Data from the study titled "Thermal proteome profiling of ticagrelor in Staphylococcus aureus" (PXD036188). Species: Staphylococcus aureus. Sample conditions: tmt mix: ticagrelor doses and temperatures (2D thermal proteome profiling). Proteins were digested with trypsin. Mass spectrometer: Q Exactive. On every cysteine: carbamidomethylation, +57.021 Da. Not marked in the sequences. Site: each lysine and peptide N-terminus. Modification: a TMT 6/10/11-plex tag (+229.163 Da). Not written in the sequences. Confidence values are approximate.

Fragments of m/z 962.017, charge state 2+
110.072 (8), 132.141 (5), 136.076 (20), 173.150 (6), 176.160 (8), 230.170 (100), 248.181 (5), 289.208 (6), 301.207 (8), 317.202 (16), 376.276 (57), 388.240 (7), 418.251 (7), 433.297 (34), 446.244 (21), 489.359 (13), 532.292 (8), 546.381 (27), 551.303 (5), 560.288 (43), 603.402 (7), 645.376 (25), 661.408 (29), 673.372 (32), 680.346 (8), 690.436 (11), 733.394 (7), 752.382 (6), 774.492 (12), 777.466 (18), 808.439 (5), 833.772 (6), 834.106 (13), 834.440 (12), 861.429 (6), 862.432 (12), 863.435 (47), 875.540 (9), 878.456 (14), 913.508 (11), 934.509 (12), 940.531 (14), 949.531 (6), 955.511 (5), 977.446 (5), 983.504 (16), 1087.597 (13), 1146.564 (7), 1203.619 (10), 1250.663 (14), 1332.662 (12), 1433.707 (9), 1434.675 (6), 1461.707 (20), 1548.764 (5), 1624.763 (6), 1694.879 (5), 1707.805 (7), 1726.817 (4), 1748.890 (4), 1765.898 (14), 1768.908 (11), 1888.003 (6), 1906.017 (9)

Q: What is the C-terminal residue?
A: Lysine, i.e. K.

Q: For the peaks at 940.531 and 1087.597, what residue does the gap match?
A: The distance between the peaks is 147.066, which fits the residue mass of phenylalanine (F), 147.068.

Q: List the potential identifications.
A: SENIYFYSSNIK
Match confidence: almost certain
Other contenders: n/a

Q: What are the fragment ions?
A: 376.276 y1, 489.359 y2, 603.402 y3, 690.436 y4, 777.466 y5, 940.531 y6, 1087.597 y7, 1250.663 y8, 317.202 b1, 446.244 b2, 560.288 b3, 673.372 b4, 983.504 b6, 1146.564 b7, 1434.675 b10, 289.208 a1, 418.251 a2, 532.292 a3, 645.376 a4, 955.511 a6, 136.076 imm Y, 230.170 whole tag

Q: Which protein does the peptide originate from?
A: Penicillinase repressor (blaI, P0A042), residues 63 to 74 (not unique: other genes encoding it, 1).

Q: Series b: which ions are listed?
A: b1, b2, b3, b4, b6, b7 and b10.